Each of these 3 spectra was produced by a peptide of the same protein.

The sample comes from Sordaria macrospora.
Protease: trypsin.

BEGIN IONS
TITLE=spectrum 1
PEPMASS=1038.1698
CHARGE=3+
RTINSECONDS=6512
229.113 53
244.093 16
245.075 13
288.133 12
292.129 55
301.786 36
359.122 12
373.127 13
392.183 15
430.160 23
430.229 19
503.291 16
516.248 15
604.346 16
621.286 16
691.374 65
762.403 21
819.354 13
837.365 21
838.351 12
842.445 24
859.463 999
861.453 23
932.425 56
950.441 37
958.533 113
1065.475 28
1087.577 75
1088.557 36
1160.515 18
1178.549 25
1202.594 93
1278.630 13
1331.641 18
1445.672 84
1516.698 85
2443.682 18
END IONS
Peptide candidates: {"DIYQTDTIDLFASLADQDEVPASTNTLR": "very strong, 99%"}
Fragment assignments:
internal DQ: 244.093
internal DE: 245.075
internal YQ: 292.129
b3: 392.183
y8^2: 430.229
y4: 503.291
y5: 604.346
b5: 621.286
y6: 691.374
y7: 762.403
b7-H2O: 819.354
b7: 837.365
y8-NH3: 842.445
y8: 859.463
b8-H2O: 932.425
b8: 950.441
y9: 958.533
b9: 1065.475
y10: 1087.577
b10: 1178.549
y11: 1202.594
y13: 1445.672
y14: 1516.698

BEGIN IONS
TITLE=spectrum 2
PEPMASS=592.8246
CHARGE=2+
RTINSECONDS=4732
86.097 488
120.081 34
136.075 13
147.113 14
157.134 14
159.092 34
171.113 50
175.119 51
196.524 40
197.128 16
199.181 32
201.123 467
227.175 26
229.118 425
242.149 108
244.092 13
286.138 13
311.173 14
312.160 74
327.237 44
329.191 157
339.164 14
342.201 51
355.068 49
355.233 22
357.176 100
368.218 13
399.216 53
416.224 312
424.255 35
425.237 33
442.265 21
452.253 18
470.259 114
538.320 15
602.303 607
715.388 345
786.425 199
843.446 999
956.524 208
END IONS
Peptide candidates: {"DLIGALWSPGR": "very strong, 99%"}
Fragment assignments:
imm(L/I): 86.097
imm(W): 159.092
internal IG: 171.113
y1: 175.119
internal LI-CO: 199.181
a2: 201.123
internal LI: 227.175
b2: 229.118
internal IGA: 242.149
y3: 329.191
b3: 342.201
internal LIGA: 355.233
y4: 416.224
a5: 442.265
b5-H2O: 452.253
b5: 470.259
y5: 602.303
y6: 715.388
y7: 786.425
y8: 843.446
y9: 956.524

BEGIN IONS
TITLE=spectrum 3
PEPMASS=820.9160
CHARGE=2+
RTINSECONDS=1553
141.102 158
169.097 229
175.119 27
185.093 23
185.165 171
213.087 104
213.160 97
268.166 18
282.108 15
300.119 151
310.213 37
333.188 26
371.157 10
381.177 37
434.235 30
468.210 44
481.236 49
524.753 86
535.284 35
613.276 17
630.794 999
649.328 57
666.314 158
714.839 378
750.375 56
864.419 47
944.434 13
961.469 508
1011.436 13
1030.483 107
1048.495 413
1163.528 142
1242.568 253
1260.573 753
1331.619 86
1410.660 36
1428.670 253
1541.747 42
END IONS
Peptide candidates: {"VIPAPDSPNTNTTGTR": "very strong, 99%"}
Fragment assignments:
internal PA-CO: 141.102
internal PA: 169.097
y1: 175.119
internal SP: 185.093
a2: 185.165
internal PD: 213.087
b2: 213.160
internal PDS-H2O: 282.108
internal PDS: 300.119
b3: 310.213
y3: 333.188
internal APDS: 371.157
internal PAPD: 381.177
y4: 434.235
internal PAPDS: 468.210
y9^2: 481.236
y10^2: 524.753
y5: 535.284
y12^2: 630.794
y6: 649.328
y13^2: 666.314
y14^2: 714.839
y7: 750.375
y8: 864.419
y9: 961.469
y10-H2O: 1030.483
y10: 1048.495
y11: 1163.528
y12-H2O: 1242.568
y12: 1260.573
y13: 1331.619
y14-H2O: 1410.660
y14: 1428.670
y15: 1541.747

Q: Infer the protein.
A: Uncharacterized protein (SMACR_07457, A0A8S8ZH71).